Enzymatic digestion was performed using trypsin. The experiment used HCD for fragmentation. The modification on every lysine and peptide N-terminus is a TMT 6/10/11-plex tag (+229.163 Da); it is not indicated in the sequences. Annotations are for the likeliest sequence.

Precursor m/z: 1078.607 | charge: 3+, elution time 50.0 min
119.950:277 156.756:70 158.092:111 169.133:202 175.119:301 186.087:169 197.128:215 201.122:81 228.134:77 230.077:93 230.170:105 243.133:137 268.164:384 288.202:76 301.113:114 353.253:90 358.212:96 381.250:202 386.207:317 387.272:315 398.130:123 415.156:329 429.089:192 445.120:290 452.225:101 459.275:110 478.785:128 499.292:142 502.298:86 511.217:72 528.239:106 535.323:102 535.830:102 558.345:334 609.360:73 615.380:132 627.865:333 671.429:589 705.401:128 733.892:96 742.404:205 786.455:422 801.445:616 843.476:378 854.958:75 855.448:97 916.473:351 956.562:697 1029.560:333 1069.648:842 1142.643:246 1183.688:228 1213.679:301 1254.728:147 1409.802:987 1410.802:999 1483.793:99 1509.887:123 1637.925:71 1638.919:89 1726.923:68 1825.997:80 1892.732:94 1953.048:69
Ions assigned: 175.119 y1 +R, 288.202 y2 +L, 387.272 y3 +V, 502.298 y4 +D, 615.380 y5 +I, 801.445 y7 +GE, 916.473 y8 +D, 1029.560 y9 +I, 1142.643 y10 +L, 1213.679 y11 +A, 1409.802 y13 +PV, 705.401 y13 2+, 459.275 b2 +TQ, 558.345 b3 +V, 671.429 b4 +L, 786.455 b5 +D, 843.476 b6 +G, 956.562 b7 +L, 1069.648 b8 +I, 1183.688 b9 +N, 1254.728 b10 +A, 1483.793 b12 +ND, 158.092 y1-NH3, 169.133 internal-VP-CO, 186.087 internal-NA, 197.128 internal-VP, 228.134 internal-QV, 230.077 internal-ND, 243.133 internal-IE, 268.164 internal-PVA, 301.113 internal-AND, 381.250 internal-PVAL, 415.156 internal-NAND, 609.360 internal-PVALID, 230.170 cleaved tag, 1410.802 y13 isotope
Interpretation: TQVLDGLINANDIEVPVALIDGEIDVLR
Conf.: firm, 99%
Mods: only the fixed ones
Formula: C140[13C]4H242N35[15N]O47
Monoisotopic mass: 3232.7758 Da
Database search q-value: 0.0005